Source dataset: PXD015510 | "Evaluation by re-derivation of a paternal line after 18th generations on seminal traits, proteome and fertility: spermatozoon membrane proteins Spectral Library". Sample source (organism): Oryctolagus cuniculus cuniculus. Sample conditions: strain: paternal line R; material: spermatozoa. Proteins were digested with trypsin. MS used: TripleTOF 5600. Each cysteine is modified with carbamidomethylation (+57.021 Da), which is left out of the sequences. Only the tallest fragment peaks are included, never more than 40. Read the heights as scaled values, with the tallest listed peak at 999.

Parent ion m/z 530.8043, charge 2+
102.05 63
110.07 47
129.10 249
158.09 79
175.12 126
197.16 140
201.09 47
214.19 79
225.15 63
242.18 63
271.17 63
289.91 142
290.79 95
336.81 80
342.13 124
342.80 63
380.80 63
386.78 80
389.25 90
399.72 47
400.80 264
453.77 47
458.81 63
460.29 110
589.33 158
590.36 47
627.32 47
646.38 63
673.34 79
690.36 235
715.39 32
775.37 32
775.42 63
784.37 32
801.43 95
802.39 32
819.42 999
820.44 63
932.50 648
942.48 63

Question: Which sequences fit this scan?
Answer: KIETEATLR 0.99

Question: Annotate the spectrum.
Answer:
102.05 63 imm. E
110.07 47 n/a
129.10 249 n/a
158.09 79 y1-NH3
175.12 126 y1
197.16 140 n/a
201.09 47 n/a
214.19 79 a2
225.15 63 n/a
242.18 63 b2
271.17 63 y2-NH3
289.91 142 n/a
290.79 95 n/a
336.81 80 n/a
342.13 124 n/a
342.80 63 n/a
380.80 63 n/a
386.78 80 n/a
389.25 90 y3
399.72 47 n/a
400.80 264 n/a
453.77 47 n/a
458.81 63 n/a
460.29 110 y4
589.33 158 y5
590.36 47 n/a
627.32 47 n/a
646.38 63 n/a
673.34 79 y6-NH3
690.36 235 n/a
715.39 32 n/a
775.37 32 n/a
775.42 63 n/a
784.37 32 n/a
801.43 95 y7-H2O
802.39 32 y7-NH3
819.42 999 y7
820.44 63 n/a
932.50 648 y8
942.48 63 n/a

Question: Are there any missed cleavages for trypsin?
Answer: 1, on the C-terminal side of K1.

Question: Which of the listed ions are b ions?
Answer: b2.

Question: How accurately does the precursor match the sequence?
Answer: That is an error of +1.5 ppm, since the calculated m/z is 530.8035.